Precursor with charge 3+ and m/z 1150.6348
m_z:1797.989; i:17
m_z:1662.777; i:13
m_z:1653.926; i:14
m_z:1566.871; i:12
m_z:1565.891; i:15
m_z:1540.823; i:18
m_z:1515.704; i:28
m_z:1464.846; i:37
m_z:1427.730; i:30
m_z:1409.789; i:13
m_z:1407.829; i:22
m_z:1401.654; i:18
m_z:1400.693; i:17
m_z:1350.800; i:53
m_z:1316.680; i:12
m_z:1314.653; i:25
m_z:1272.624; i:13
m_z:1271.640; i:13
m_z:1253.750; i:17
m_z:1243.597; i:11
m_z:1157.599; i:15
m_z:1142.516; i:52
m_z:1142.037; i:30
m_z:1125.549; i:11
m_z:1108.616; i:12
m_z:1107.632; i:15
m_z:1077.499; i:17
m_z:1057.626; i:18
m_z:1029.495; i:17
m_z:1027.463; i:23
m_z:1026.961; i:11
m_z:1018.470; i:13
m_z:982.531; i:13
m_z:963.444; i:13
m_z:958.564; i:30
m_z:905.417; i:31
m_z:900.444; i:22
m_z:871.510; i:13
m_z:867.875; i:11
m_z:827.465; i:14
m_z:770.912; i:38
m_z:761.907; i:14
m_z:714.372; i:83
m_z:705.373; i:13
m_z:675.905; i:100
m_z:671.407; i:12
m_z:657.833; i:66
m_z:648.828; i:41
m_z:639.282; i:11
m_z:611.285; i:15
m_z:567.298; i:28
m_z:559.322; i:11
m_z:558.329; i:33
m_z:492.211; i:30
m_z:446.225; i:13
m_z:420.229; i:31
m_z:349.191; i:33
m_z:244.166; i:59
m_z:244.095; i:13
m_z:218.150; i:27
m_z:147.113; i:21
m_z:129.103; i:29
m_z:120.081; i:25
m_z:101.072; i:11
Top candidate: TSGLSPEKLNDTAILIGSSTGGPPVVSSIISNIPK
Match confidence: secure
Could also be: nothing close
Molecular formula: C151H257N39O52
Error: +4.7 ppm
Explained intensity: 55%
Cleavages seen: 17 of 34
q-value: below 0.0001
Protein match: Protein-glutamate methylesterase/protein-glutamine glutaminase (cheB, P62647)
Position in protein: 164-198
Protein's organism: Methanococcus maripaludis
Precursor neutral mass: 3448.883 Da
Peak annotations:
m_z:1797.989; i:17; ion:b18
m_z:1662.777; i:13; ion:unknown
m_z:1653.926; i:14; ion:b16
m_z:1566.871; i:12; ion:unknown
m_z:1565.891; i:15; ion:y16
m_z:1540.823; i:18; ion:b15
m_z:1515.704; i:28; ion:unknown
m_z:1464.846; i:37; ion:y15
m_z:1427.730; i:30; ion:b14
m_z:1409.789; i:13; ion:unknown
m_z:1407.829; i:22; ion:y14
m_z:1401.654; i:18; ion:unknown
m_z:1400.693; i:17; ion:unknown
m_z:1350.800; i:53; ion:y13
m_z:1316.680; i:12; ion:unknown
m_z:1314.653; i:25; ion:b13
m_z:1272.624; i:13; ion:unknown
m_z:1271.640; i:13; ion:unknown
m_z:1253.750; i:17; ion:y12
m_z:1243.597; i:11; ion:unknown
m_z:1157.599; i:15; ion:unknown
m_z:1142.516; i:52; ion:unknown
m_z:1142.037; i:30; ion:unknown
m_z:1125.549; i:11; ion:b11-NH3
m_z:1108.616; i:12; ion:unknown
m_z:1107.632; i:15; ion:unknown
m_z:1077.499; i:17; ion:unknown
m_z:1057.626; i:18; ion:y10
m_z:1029.495; i:17; ion:unknown
m_z:1027.463; i:23; ion:unknown
m_z:1026.961; i:11; ion:unknown
m_z:1018.470; i:13; ion:unknown
m_z:982.531; i:13; ion:unknown
m_z:963.444; i:13; ion:unknown
m_z:958.564; i:30; ion:y9
m_z:905.417; i:31; ion:unknown
m_z:900.444; i:22; ion:unknown
m_z:871.510; i:13; ion:unknown
m_z:867.875; i:11; ion:unknown
m_z:827.465; i:14; ion:b16^2+
m_z:770.912; i:38; ion:b15^2+
m_z:761.907; i:14; ion:b15-H2O^2+
m_z:714.372; i:83; ion:b14^2+
m_z:705.373; i:13; ion:b14-H2O^2+
m_z:675.905; i:100; ion:y13^2+
m_z:671.407; i:12; ion:y6
m_z:657.833; i:66; ion:b13^2+
m_z:648.828; i:41; ion:b13-H2O^2+
m_z:639.282; i:11; ion:unknown
m_z:611.285; i:15; ion:unknown
m_z:567.298; i:28; ion:unknown
m_z:559.322; i:11; ion:unknown
m_z:558.329; i:33; ion:y5
m_z:492.211; i:30; ion:unknown
m_z:446.225; i:13; ion:b5
m_z:420.229; i:31; ion:unknown
m_z:349.191; i:33; ion:unknown
m_z:244.166; i:59; ion:y2
m_z:244.095; i:13; ion:unknown
m_z:218.150; i:27; ion:unknown
m_z:147.113; i:21; ion:y1
m_z:129.103; i:29; ion:y1-H2O
m_z:120.081; i:25; ion:unknown
m_z:101.072; i:11; ion:unknown
Probable co-eluting peptide: FTQDFFDENKEWFFAMAK (2+, m/z 1151.02): 218.150 [y2]; 349.191 [y3]; 420.229 [y4]; 492.211 [b4]; 567.298 [y5]; 639.282 [b5]; 900.444 [y7]; 1515.704 [y12]

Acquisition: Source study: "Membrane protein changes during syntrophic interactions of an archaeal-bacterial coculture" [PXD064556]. Species listed for the study: Nitratidesulfovibrio vulgaris str. Hildenborough and Methanococcus maripaludis S2. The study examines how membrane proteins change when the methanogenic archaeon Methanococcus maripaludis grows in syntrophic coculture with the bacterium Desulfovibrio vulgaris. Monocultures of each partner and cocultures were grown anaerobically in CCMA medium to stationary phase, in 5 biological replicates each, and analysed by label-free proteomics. Recorded for this sample: treatment: monoculture; material: whole cells; medium: CCMA medium, anaerobic, 37 °C; time: stationary phase. Digestion of the proteins employed trypsin. Recorded with HCD fragmentation (instrument: Orbitrap Exploris 480).